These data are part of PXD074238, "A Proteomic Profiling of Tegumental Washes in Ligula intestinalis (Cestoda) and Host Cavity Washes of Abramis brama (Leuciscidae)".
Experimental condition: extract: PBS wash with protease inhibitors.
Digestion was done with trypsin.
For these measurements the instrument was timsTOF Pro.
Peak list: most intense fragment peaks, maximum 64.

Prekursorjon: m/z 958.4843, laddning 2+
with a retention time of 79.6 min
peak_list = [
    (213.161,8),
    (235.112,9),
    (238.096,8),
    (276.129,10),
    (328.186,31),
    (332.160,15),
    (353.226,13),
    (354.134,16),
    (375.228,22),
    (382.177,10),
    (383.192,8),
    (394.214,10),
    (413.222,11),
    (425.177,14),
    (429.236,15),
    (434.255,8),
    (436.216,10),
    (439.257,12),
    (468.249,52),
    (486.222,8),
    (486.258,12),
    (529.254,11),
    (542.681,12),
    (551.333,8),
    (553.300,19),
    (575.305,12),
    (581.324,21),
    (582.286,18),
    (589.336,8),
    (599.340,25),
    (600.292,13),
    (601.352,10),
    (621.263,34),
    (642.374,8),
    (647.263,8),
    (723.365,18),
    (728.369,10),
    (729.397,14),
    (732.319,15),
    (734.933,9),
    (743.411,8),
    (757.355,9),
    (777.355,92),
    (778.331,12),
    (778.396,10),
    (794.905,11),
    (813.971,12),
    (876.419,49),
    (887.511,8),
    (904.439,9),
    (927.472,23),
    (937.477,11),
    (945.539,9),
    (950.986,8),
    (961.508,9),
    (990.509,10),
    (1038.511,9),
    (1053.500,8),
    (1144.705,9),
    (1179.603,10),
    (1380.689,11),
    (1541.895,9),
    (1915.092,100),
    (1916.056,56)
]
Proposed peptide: (fo)-SVITGLEQALVGVC(cam)EGQK
Probability: 85%
Alternative assignments: none in contention
PTMs: formylation on the N-terminus and carbamidomethylation on C14
Elemental formula: C81H138N22O29S
Precursor mass error: -9.4 ppm
Matched intensity: 36%
Observed mass: 1914.954 Da
Residues the ladder does not order: S1-I3, Q8-A9, G12-V13, C14-K18
Labelled peaks: b3 at 328.186 | b4 at 429.236 | b5-H2O at 468.249 | b5 at 486.258 | b6-H2O at 581.324 | b6 at 599.340 | y5 at 621.263 | b7 at 728.369 | y7 at 777.355 | y15++ at 794.905 | y8 at 876.419 | b9 at 927.472 | b12-NH3 at 1179.603